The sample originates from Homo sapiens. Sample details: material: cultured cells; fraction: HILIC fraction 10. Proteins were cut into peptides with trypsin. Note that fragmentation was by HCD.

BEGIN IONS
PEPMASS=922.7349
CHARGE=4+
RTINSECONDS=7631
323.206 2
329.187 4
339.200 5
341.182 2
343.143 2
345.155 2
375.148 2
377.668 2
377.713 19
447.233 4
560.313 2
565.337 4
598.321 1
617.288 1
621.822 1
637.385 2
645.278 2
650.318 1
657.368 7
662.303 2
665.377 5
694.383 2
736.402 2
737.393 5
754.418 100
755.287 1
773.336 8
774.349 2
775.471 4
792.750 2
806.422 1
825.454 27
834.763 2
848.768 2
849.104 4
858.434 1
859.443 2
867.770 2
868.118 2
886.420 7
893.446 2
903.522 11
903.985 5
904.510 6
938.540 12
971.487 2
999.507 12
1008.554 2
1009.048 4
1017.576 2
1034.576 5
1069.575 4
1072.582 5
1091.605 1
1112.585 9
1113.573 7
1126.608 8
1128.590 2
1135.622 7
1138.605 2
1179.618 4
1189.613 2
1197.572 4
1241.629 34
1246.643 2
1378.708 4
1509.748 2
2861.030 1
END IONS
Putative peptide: LSC[+57.0215]FHQLLLEPPKLEPLQMTWGMLAPPLGNTR - secure
Elemental formula: C168H267N43O44S3
Precursor error: -0.9 ppm
Explained intensity: 74%
Bonds covered: 18 of 31
Neutral mass: 3686.910 Da
Explained peaks: 447.233 (y4), 560.313 (y5), 657.368 (y6), 329.187 (y6^2), 754.418 (y7), 377.713 (y7^2), 825.454 (y8), 938.540 (y9), 1069.575 (y10), 1126.608 (y11), 893.446 (y16^2), 859.443 (y23^3), 645.278 (b5), 773.336 (b6), 886.420 (b7), 999.507 (b8), 1112.585 (b9), 1241.629 (b10), 1008.554 (b17^2), 1072.582 (b18^2), 792.750 (b20^3), 736.402 (y7-18), 737.393 (y7-17), 343.143 (b3-18), 1179.618 (b20-18^2), 617.288 (a5), 323.206 (internal-PPK), 339.200 (internal-PLQ), 345.155 (internal-TWG), 375.148 (internal-WGM), 1009.048 (b17^2+i)